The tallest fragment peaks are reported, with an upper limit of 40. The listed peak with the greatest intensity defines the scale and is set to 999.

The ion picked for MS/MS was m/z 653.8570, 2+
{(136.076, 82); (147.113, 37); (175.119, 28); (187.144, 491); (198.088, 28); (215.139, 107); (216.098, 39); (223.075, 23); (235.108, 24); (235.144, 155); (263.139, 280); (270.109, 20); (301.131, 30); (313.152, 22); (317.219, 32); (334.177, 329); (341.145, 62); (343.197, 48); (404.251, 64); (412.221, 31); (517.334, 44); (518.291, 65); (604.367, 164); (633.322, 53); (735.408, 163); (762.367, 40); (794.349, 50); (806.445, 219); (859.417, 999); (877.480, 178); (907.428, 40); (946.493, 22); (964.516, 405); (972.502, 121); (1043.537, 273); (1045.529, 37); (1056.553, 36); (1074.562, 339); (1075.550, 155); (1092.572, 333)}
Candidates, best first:
1) TIQSAAMSLSAVK: 0.99
Mods: none
Chemical formula: C55H99N15O19S
Theoretical neutral mass: 1305.6962 Da
Backbone bonds with an ion: 10 of 12
From protein: Probable oligoribonuclease (LOC113505363, A0A7E5WSM9)
Residues the ladder does not order: T1-I2, A11-V12
Identified fragments:
{(136.076, 82) [?]; (147.113, 37) [y_1]; (175.119, 28) [?]; (187.144, 491) [a_2]; (198.088, 28) [int. QS-H2O]; (215.139, 107) [b_2]; (216.098, 39) [int. QS]; (223.075, 23) [?]; (235.108, 24) [?]; (235.144, 155) [?]; (263.139, 280) [?]; (270.109, 20) [?]; (301.131, 30) [?]; (313.152, 22) [?]; (317.219, 32) [y_3]; (334.177, 329) [?]; (341.145, 62) [?]; (343.197, 48) [b_3]; (404.251, 64) [y_4]; (412.221, 31) [b_4-H2O]; (517.334, 44) [y_5]; (518.291, 65) [?]; (604.367, 164) [y_6]; (633.322, 53) [?]; (735.408, 163) [y_7]; (762.367, 40) [?]; (794.349, 50) [?]; (806.445, 219) [y_8]; (859.417, 999) [?]; (877.480, 178) [y_9]; (907.428, 40) [?]; (946.493, 22) [?]; (964.516, 405) [y_10]; (972.502, 121) [?]; (1043.537, 273) [?]; (1045.529, 37) [?]; (1056.553, 36) [?]; (1074.562, 339) [y_11-H2O]; (1075.550, 155) [y_11-NH3]; (1092.572, 333) [y_11]}

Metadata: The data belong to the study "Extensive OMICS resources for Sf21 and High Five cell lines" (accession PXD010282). The study's record names Spodoptera frugiperda and Trichoplusia ni. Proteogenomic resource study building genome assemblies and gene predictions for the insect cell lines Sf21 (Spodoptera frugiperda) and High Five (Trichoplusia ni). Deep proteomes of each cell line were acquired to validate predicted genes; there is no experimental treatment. Conditions of this sample: strain: High Five; material: cells; extract: tryptic peptides, high pH reversed-phase prefractionated; method: MaxQuant Andromeda peak list, HCD FTMS. Protein cleavage by trypsin. These are deconvoluted peaks, so an ion of higher charge, the precursor included, can appear at its 1+ m/z.